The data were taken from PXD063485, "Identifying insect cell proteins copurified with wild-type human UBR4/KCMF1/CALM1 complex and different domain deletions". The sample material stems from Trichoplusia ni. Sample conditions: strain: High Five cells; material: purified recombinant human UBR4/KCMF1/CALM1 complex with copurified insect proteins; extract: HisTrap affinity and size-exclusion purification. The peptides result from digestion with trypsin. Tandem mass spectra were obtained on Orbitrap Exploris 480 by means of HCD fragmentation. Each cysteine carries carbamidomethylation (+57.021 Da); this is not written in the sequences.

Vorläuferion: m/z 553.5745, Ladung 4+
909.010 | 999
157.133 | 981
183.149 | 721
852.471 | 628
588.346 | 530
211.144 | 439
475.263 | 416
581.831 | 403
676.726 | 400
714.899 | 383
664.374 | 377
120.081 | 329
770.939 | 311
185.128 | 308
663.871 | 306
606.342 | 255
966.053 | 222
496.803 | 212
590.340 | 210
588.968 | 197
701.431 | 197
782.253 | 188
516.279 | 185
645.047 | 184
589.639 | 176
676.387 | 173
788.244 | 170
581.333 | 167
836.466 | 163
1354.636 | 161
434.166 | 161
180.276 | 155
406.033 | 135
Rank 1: ALPILYIHRQSAFLIGRDK - strong
Chemical formula: C103H167N29O25 | Calculated mass: 2210.2688 Da | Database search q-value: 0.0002 | Source protein: Smad nuclear-interacting protein 1-like isoform X1 (LOC113497945, A0A7E5VZ19) | Protein positions: 520-538 | Taxon: Trichoplusia ni | Neutral mass: 2210.269 Da | Stretches of unproven order: A1-L2, P3-I4, I7-F13, G16-K19
Identified fragments: 120.081: immonium F, 157.133: a(2), 183.149: int. LP-CO, 185.128: b(2), 211.144: int. LP, 475.263: y(4), 588.346: y(5), 606.342: y(15)+++, 676.387: y(17)+++, 676.726: y(17)+++ M+1, 701.431: y(6), 770.939: y(13)++, 852.471: y(14)++, 909.010: y(15)++